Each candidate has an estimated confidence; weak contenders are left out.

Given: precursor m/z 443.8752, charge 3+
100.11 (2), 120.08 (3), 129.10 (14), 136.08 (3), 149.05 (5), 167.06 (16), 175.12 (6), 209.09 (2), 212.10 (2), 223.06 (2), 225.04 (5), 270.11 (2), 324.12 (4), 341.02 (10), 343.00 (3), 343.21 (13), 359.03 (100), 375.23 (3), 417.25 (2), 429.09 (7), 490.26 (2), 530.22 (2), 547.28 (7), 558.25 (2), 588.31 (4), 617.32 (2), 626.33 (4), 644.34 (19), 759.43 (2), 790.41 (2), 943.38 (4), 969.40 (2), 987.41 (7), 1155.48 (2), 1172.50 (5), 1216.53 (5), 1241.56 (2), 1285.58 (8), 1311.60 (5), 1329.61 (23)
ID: LTFKENTDPAR with a calcium ion in place of two protons (+37.947 Da) (unlocalised) - 0.40; another sequence or form - 0.60
Peaks accounted for: 120.08 [Imm-F], 175.12 [y1], 343.21 [y3], 558.25 [y9^2+], 969.40 [b8-H2O], 987.41 [b8], 1216.53 [y10], 1329.61 [precursor]

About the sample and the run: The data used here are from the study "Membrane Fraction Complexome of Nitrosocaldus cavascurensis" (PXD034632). Derived from Candidatus Nitrosocaldus cavascurensis. The sample: material: cell membrane fraction; medium: freshwater medium with 1 mM ammonium chloride and 1 mM pyruvate; setting: bioreactor batch culture at 68 °C, pH 7.0; extract: n-dodecyl-beta-D-maltoside solubilized membrane proteins, blue-native PAGE gel bands. Protein cleavage by trypsin. For these measurements the instrument was Q Exactive HF. These are deconvoluted peaks, so an ion of higher charge, the precursor included, can appear at its 1+ m/z.